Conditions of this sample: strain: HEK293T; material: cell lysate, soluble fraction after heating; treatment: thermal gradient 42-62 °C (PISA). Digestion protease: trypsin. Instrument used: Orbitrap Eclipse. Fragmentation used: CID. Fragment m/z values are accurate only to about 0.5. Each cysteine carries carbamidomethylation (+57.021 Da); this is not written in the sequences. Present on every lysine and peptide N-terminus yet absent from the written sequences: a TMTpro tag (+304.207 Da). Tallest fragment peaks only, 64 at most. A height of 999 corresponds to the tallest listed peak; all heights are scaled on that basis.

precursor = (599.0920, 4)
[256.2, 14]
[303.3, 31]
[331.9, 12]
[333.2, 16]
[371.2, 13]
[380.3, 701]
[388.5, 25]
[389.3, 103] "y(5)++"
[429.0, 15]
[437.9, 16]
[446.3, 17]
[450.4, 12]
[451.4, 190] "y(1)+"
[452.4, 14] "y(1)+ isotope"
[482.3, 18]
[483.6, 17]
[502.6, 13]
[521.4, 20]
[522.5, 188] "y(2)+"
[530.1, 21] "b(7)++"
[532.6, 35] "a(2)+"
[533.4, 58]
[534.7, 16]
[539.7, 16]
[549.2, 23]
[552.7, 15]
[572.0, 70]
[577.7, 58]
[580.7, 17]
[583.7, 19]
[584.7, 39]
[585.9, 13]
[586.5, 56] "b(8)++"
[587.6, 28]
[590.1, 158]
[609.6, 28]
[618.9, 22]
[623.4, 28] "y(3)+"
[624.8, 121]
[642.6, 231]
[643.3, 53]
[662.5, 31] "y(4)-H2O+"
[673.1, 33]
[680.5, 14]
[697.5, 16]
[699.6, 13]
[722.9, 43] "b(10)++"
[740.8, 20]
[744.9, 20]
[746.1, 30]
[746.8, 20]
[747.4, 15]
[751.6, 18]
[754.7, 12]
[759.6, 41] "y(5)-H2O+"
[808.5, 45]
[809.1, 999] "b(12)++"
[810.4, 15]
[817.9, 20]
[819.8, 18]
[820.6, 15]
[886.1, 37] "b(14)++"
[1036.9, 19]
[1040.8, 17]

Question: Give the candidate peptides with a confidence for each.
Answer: VRGDINVLLCGDPGTAK
Certainty: 99%